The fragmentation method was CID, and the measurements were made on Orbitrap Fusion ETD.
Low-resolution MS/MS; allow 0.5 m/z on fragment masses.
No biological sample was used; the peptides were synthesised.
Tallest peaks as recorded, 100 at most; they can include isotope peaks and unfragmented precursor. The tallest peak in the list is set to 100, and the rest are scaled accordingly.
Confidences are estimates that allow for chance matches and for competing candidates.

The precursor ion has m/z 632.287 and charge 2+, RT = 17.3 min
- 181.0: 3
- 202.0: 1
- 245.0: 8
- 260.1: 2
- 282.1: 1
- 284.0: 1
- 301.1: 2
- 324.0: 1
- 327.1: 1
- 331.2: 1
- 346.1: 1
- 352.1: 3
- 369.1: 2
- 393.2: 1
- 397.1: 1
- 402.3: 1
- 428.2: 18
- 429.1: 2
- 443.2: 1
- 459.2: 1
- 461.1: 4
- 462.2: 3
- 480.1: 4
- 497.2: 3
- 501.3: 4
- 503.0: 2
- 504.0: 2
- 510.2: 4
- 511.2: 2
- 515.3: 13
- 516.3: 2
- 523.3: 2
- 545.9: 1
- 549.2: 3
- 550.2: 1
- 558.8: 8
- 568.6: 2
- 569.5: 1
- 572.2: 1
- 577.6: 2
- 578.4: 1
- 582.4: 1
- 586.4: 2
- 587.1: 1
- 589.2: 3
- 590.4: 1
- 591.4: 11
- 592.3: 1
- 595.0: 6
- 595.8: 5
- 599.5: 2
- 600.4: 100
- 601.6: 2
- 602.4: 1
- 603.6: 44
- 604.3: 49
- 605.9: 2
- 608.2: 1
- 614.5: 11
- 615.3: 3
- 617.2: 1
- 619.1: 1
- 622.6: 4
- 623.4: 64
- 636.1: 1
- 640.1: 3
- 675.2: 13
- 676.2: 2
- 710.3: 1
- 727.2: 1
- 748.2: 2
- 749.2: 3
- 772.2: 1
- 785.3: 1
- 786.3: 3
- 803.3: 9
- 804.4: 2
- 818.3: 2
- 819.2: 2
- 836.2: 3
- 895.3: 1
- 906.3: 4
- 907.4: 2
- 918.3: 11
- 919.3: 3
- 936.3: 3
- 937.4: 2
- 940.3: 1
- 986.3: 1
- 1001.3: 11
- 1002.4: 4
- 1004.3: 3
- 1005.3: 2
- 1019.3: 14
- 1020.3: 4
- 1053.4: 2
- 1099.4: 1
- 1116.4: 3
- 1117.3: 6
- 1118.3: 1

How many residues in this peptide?
It has 11 residues.

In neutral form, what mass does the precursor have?
First m/z − 1.00728, then × 2: 1262.559 Da.

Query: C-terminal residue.
It is lysine (K).

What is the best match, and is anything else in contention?
M[+15.9949]PTDQC[+57.0215]SPALK (confident)

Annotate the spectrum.
428.2 is y4 | 515.3 is y5 | 675.2 is y6 | 803.3 is y7 | 918.3 is y8 | 1019.3 is y9 | 510.2 is y9 2+ | 1116.4 is y10 | 558.8 is y10 2+ | 245.0 is b2 | 461.1 is b4 | 589.2 is b5 | 749.2 is b6 | 836.2 is b7 | 1004.3 is b9 | 1117.3 is b10 | 497.2 is y5-H2O | 786.3 is y7-NH3 | 1001.3 is y9-H2O | 819.2 is b7-NH3 | 623.4 is parent-H2O 2+ | 429.1 is y4 M+1 | 516.3 is y5 M+1 | 676.2 is y6 M+1 | 804.4 is y7 M+1 | 919.3 is y8 M+1 | 1005.3 is b9 M+1 | 1020.3 is y9 M+1 | 1118.3 is b10 M+1

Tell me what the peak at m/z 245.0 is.
m/z 245.0 is identified as b2, representing the first 2 residues (MP), charge 1+.